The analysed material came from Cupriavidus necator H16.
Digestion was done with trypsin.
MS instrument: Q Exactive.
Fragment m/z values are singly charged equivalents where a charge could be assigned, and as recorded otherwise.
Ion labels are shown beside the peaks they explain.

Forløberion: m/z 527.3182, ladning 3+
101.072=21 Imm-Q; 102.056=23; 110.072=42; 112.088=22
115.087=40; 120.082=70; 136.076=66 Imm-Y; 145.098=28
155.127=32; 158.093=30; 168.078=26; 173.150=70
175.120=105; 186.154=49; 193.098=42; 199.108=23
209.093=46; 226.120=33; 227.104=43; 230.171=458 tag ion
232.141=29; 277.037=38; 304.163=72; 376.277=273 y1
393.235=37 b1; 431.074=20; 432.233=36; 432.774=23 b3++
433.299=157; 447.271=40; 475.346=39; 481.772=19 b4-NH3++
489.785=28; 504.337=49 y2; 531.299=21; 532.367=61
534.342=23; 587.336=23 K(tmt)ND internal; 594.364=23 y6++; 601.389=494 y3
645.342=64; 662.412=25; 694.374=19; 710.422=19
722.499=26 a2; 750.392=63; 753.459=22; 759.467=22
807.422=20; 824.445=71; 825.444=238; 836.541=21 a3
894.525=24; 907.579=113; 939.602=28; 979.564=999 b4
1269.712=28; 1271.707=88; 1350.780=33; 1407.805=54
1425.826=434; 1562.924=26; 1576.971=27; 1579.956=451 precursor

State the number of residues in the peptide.
Peptide length = 7 residues.

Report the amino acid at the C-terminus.
Lysine (K).

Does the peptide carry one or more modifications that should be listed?
Yes. Modification(s): a TMT 6/10/11-plex tag on the N-terminus, a TMT 6/10/11-plex tag on K2 and a TMT 6/10/11-plex tag on K7.

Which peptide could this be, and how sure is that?
(tmt)-YK(tmt)NDPQK(tmt)
Confidence: very likely

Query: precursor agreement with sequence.
m/z calculated: 527.3186. Resulting error: -0.7 ppm.

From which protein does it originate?
Membrane protein insertase YidC (yidC, Q0K5C1), residues 407 to 413.